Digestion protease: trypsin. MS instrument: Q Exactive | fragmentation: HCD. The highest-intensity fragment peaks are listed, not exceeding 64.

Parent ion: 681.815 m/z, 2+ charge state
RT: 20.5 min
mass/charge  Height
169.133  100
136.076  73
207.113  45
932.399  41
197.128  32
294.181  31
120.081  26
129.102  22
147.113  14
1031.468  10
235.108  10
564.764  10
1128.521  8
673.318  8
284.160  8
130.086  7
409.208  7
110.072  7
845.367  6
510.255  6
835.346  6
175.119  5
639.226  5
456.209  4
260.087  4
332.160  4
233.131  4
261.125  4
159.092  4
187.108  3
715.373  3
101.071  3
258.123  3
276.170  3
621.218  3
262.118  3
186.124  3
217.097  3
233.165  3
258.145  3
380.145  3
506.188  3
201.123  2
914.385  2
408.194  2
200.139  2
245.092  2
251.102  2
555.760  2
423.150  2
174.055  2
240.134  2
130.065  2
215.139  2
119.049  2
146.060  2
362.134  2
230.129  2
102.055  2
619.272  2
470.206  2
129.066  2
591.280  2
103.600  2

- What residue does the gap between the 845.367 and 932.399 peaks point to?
  That is a gap of 87.032, so it matches serine (S) (residue mass 87.032).

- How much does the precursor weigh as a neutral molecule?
  1361.615 Da, where the mass equals 2 times (m/z − 1.00728).

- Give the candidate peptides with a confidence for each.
  AYPVSGDYTDFK 99%

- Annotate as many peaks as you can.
  120.081: imm(F)
129.102: y1-H2O
130.086: y1-NH3
136.076: imm(Y)
147.113: y1
169.133: int PV-CO
187.108: int VS
197.128: int PV
207.113: a2
217.097: b2-H2O
235.108: b2
260.087: int SGD
261.125: int YP
276.170: y2-H2O
284.160: int PVS
294.181: y2
332.160: b3
362.134: int DYT-H2O
380.145: int DYT
409.208: y3
423.150: int SGDY
456.209: int PVSGD
510.255: y4
555.760: y10-H2O++
564.764: y10++
619.272: int PVSGDY
673.318: y5
845.367: y7
914.385: y8-H2O
932.399: y8
1031.468: y9
1128.521: y10

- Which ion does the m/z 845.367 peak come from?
  Identity of m/z 845.367: y7 - the last 7 residues (GDYTDFK), charge 1+.